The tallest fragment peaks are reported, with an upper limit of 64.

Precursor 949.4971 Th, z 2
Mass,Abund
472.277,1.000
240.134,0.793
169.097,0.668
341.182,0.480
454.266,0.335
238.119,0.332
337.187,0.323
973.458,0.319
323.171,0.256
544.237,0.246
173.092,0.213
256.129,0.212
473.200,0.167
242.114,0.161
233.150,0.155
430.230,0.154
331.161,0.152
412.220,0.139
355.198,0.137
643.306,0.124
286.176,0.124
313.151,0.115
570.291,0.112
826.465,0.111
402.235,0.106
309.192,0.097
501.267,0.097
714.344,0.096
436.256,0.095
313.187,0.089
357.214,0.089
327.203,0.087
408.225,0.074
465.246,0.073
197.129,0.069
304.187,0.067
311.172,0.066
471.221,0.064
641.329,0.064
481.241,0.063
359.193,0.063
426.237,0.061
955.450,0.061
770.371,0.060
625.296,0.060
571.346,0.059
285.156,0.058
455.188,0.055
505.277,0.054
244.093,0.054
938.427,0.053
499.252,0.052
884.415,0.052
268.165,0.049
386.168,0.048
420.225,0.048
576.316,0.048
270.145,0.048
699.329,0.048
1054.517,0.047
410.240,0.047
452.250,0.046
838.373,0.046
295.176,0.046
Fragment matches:
m/z 233.150: y2 +TL
m/z 304.187: y3 +A
m/z 472.277: y5 +PA
m/z 571.346: y6 +V
m/z 826.465: y9 +PAS
m/z 331.161: b4
m/z 430.230: b5 +V
m/z 501.267: b6 +A
m/z 973.458: b11
m/z 286.176: y3-18
m/z 357.214: y4-18
m/z 454.266: y5-18
m/z 242.114: b3-18
m/z 313.151: b4-18
m/z 412.220: b5-18
m/z 570.291: b7-18
m/z 641.329: b8-18
m/z 770.371: b9-18
m/z 884.415: b10-18
m/z 955.450: b11-18
m/z 1054.517: b12-18
m/z 402.235: a5
m/z 238.119: PAS-18 internal
m/z 240.134: PAA internal
m/z 256.129: PAS internal
m/z 268.165: AVP internal
m/z 285.156: NAV internal
m/z 341.182: PAAT internal
m/z 355.198: VPAS internal
m/z 359.193: STAV internal
m/z 386.168: AENA internal
m/z 452.250: PASVP internal
Proposed peptide: ASTAVASAENAVPASVPAATL (prob. 0.90)
Modifications: none
Formula: C81H136N22O30
Calculated mass: 1896.9793 Da
Error: +0.2 ppm
Bond coverage: 9 of 20
Precursor neutral mass: 1896.980 Da
Specificity: one end was not made by the enzyme
Residues whose order the peaks leave open: A1-A4, S7-A11, P13-S15, P17-A18, T20-L21

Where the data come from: Species of origin: Caenorhabditis elegans. Recorded for this sample: strain: syp-4::ha(ie29); gfp::cosa-1(meIs8); genotype: HA-tagged SYP-4, GFP-tagged COSA-1; material: meiotic nuclei from germline; time: young adult (48 hours after L1); medium: peptone-enriched nematode growth medium with E. coli OP50; treatment: bait: anti-HA antibody (SYP-4::HA); extract: anti-HA immunoprecipitation, in-gel digestion. Cleaved with chymotrypsin.